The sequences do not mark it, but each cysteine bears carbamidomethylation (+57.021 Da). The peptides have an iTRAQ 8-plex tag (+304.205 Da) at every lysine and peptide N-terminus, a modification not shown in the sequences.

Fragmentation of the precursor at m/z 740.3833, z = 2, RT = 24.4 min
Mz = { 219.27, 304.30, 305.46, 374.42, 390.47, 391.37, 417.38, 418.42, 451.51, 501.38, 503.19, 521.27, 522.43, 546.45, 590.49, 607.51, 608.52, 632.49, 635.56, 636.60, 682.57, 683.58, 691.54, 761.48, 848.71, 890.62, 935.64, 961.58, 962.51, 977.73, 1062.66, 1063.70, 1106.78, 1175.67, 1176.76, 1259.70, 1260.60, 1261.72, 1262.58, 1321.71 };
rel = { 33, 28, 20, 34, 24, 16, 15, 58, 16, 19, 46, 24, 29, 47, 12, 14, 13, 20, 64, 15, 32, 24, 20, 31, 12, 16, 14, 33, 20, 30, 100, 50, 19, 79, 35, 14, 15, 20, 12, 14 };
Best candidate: LTAEEEEAQR
Estimated confidence: confident
Share of listed intensity explained: 44% | Bonds covered: 7 of 9 | Order taken from the database: A8-R10
Fragment ions: y3 +AQR = 374.42; y5 +EE = 632.49; y6 +E = 761.48; y7 +E = 890.62; y8 +A = 961.58; y9 +T = 1062.66; b1 +L = 418.42; b3 +TA = 590.49; b5 +EE = 848.71; b6 +E = 977.73; b7 +E = 1106.78; b2-H2O = 501.38; a1 = 390.47; a4 = 691.54; y8 M+1 = 962.51; y9 M+1 = 1063.70

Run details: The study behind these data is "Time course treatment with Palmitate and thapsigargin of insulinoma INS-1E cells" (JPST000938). The sample under study is from Rattus rattus. The sample: material: INS-1E insulinoma cells; strain: INS-1E. The digest was prepared with trypsin. The peptide ions were fragmented by CID; the mass spectrometer was LTQ Orbitrap Velos. The fragment scans are low resolution (about ±0.5 m/z).